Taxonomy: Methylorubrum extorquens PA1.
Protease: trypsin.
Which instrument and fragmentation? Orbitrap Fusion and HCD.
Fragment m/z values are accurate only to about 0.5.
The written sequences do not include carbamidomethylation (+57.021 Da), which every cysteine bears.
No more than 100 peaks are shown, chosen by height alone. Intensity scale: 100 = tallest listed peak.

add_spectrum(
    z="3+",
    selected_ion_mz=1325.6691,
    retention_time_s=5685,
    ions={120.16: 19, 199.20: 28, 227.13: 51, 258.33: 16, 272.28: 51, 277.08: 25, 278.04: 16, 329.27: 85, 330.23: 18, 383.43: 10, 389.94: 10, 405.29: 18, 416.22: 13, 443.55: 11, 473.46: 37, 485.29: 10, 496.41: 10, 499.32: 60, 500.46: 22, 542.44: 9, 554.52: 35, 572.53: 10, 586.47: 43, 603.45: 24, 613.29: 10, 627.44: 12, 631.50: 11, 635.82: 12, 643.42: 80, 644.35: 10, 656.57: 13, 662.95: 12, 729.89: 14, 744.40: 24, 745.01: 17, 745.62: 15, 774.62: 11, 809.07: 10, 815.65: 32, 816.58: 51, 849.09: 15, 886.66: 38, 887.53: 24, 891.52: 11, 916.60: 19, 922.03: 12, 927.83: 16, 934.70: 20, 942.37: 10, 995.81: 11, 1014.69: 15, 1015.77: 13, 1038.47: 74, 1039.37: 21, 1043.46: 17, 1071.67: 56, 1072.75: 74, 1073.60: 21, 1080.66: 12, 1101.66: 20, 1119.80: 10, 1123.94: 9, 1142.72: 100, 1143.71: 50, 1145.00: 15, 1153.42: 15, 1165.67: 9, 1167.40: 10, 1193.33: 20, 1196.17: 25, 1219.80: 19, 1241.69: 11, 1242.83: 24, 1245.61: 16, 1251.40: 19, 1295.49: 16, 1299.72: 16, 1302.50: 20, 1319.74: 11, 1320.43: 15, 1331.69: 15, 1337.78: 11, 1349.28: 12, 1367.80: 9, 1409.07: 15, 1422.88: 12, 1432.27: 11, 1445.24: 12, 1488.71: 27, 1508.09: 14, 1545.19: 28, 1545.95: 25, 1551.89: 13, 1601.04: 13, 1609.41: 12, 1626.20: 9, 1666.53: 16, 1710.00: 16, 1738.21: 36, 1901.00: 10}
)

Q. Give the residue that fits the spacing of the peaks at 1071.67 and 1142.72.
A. They sit 71.05 apart, and that matches alanine (A) (residue mass 71.04).

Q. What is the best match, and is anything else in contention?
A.
#1 ILFEGAQGALLDVDHGTYPFVTSSNTVAGQAATGSGLGPR [0.99]

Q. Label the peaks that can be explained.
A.
imm(F): 120.16
a2: 199.20
b2: 227.13
y2: 272.28
y3: 329.27
b4-H2O: 485.29
y5: 499.32
y5 isotope: 500.46
b5-H2O: 542.44
y6: 586.47
a6: 603.45
b6: 631.50
y7: 643.42
y7 isotope: 644.35
y8: 744.40
y9: 815.65
b8: 816.58
y10: 886.66
y11: 1014.69
y22²⁺: 1038.47
y12: 1071.67
y23²⁺: 1119.80
y13: 1142.72
y13 isotope: 1143.71
y14: 1241.69
b24-H2O²⁺: 1251.40
b26²⁺: 1367.80
y30²⁺: 1488.71
y31²⁺ or b30²⁺: 1545.19
a15: 1551.89
a17: 1710.00
b18 or b39²⁺: 1901.00

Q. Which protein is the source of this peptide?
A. Adenylosuccinate synthetase (purA, B7L289), residues 218 to 257.

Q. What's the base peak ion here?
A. For m/z 1142.72, the assignment is y13: the last 13 residues (AGQAATGSGLGPR), charge 1+.

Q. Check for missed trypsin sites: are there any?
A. Count: 0.

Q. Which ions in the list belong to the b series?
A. b2, b6, b8 and b26.